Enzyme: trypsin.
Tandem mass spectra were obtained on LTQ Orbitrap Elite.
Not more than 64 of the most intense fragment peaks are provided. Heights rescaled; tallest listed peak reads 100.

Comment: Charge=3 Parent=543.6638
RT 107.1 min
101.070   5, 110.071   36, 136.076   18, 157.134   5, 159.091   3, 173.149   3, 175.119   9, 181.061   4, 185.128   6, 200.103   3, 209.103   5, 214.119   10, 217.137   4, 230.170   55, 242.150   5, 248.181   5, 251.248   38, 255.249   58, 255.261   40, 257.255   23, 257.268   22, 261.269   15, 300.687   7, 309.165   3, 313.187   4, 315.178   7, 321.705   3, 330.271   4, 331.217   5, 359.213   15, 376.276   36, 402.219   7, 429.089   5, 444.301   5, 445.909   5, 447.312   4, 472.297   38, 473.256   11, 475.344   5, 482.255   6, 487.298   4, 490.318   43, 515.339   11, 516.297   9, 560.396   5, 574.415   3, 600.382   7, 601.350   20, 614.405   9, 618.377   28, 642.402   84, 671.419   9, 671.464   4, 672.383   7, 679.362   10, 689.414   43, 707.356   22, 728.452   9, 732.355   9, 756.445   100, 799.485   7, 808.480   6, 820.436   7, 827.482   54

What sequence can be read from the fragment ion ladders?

Neutral mass 1627.970 Da (precursor m/z 543.6638, 3+).

y ladder (C-terminus first), start = water + proton (19.018):
y1 376.276: +357.258 = K(+229.16)
y2 490.318: +114.042 = N
y3 618.377: +128.059 = Q
y4 689.414: +71.037 = A
Spacing between the final y ion and MH+: 939.56 = a stretch of undetermined residues

From a start of one proton (1.007), the b ions read from the N-terminal end:
b1 359.213: +358.206 = E with the terminal +229.16
b2 472.297: +113.084 = L/I
b4 642.402: +170.105 = maybe A + V, or G + L/I; order not shown
b5 756.445: +114.043 = N
b6 827.482: +71.037 = A

Given the precursor mass, the b ion at 827.482 and the y ion at 689.414 break bonds that are 113.09 apart: L/I

Partial sequence: [TMT6plex]-EL{170.105}NALAQNK[TMT6plex]. L is written for L/I.

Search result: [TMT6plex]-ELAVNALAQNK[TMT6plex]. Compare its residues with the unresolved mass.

Gap 170.105 -> AV (170.106)
Total: 1627.966 Da calculated, 1627.970 Da from the precursor.

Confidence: secure, 99%
Ions assigned:
immonium Q: 101.070
internal-LA-CO: 157.134
internal-LA: 185.128
internal-AQ: 200.103
internal-VN: 214.119
whole tag: 230.170
internal-LAQ: 313.187
a1: 331.217
b1: 359.213
y1: 376.276
a2: 444.301
b2: 472.297
y2: 490.318
a3: 515.339
y3-NH3: 601.350
a4: 614.405
y3: 618.377
b4: 642.402
y4-NH3: 672.383
y4: 689.414
a5: 728.452
b5: 756.445
a6: 799.485
b6: 827.482